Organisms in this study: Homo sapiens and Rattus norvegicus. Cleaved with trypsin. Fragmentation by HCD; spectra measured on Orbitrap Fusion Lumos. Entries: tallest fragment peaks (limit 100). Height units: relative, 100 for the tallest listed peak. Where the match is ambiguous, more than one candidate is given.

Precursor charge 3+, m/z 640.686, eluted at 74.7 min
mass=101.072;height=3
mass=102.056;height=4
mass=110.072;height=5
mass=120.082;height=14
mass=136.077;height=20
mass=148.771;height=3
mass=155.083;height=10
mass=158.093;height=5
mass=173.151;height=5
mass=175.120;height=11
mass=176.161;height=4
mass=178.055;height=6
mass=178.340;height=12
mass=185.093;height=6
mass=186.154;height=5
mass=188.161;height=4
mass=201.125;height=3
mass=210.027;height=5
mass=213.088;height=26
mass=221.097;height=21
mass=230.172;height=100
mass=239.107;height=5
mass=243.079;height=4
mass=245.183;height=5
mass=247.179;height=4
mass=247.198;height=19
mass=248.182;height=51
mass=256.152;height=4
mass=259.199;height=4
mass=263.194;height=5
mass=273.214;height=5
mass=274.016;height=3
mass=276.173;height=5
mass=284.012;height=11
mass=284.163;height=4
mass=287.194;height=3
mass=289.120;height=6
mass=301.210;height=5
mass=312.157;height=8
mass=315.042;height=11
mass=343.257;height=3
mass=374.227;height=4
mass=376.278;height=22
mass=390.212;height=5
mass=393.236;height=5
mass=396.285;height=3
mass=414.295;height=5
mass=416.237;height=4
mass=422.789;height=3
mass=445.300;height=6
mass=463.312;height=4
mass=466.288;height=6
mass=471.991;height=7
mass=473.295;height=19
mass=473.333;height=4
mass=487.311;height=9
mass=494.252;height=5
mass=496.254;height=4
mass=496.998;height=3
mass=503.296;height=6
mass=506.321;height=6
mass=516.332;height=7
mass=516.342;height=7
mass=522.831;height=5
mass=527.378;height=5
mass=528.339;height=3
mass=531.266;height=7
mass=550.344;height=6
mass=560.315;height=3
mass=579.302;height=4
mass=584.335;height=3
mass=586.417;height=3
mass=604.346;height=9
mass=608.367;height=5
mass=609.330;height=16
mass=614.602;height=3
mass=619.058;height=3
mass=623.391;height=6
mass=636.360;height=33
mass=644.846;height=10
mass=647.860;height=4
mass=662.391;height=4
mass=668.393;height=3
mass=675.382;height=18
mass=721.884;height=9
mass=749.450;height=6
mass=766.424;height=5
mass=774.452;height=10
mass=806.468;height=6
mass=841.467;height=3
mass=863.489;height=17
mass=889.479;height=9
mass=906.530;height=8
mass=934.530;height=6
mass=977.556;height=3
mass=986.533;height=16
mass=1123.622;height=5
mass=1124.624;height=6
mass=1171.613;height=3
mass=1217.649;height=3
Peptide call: [TMT6plex]-GSVYIGGAPDVATLTGGR
Assignment confidence: 99%
Matched intensity: 40%; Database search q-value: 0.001; From protein: Basement membrane-specific heparan sulfate proteoglycan core protein (HSPG2, P98160); Position in protein: 4330-4347; Protein's organism: Homo sapiens; Neutral mass: 1919.036 Da; Stretches of unproven order: T15-G17
Fragment annotation: {"136.08": "Imm-Y", "158.09": "y1-NH3", "175.12": "y1", "230.17": "tag ion", "259.20": "a1", "287.19": "b1", "312.16": "internal PDV", "374.23": "b2", "390.21": "y4", "445.30": "a3", "473.30": "b3", "503.30": "y5", "604.35": "y6", "608.37": "a4", "636.36": "b4", "675.38": "y7", "749.45": "b5", "774.45": "y8", "806.47": "b6", "863.49": "b7", "889.48": "y9", "906.53": "a8", "934.53": "b8", "986.53": "y10", "1171.61": "y13"}